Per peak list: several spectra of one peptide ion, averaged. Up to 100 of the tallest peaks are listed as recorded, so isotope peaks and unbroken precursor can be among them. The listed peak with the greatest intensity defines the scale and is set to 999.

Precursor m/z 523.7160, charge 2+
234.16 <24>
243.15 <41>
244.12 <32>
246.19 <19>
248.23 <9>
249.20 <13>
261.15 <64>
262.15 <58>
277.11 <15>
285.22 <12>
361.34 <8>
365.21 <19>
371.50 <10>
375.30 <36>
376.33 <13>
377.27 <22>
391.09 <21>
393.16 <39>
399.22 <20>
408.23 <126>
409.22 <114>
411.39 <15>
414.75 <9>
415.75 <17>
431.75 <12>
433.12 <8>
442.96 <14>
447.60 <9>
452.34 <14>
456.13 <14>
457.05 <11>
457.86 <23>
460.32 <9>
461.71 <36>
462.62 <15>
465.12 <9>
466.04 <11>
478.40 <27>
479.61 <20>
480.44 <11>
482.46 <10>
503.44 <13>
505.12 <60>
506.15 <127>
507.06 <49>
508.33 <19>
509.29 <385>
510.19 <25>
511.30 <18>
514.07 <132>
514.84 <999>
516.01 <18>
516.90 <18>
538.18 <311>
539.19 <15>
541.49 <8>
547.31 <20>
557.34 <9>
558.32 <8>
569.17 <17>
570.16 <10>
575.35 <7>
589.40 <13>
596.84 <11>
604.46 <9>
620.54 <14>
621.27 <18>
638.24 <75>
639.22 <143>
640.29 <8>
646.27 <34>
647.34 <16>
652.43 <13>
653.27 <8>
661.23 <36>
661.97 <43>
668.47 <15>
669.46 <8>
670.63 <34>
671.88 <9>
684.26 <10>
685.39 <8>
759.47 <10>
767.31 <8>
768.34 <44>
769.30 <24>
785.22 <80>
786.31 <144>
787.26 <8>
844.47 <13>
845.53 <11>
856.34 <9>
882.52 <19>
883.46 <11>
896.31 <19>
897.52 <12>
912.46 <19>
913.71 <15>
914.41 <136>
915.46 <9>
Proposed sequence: NFFETM[+15.9949]QN, 99%
Modified residues: oxidation on M6
Calculated mass: 1045.4175 Da
Stretches of unproven order: N1-F2
What each peak is: 234.16 [a2]; 243.15 [y2-H2O]; 261.15 [y2]; 262.15 [b2]; 408.23 [y3]; 409.22 [b3]; 509.29 [y4]; 510.19 [y4 M+1]; 514.84 [prec-H2O²⁺]; 538.18 [b4]; 539.19 [b4 M+1]; 638.24 [y5]; 639.22 [b5]; 640.29 [b5 M+1]; 785.22 [y6]; 786.31 [b6]; 787.26 [b6 M+1]; 914.41 [b7]; 915.46 [b7 M+1]

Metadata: The sample is from Plasmodium falciparum. Fragmentation = CID. Expect fragment mass errors of up to 0.5 m/z.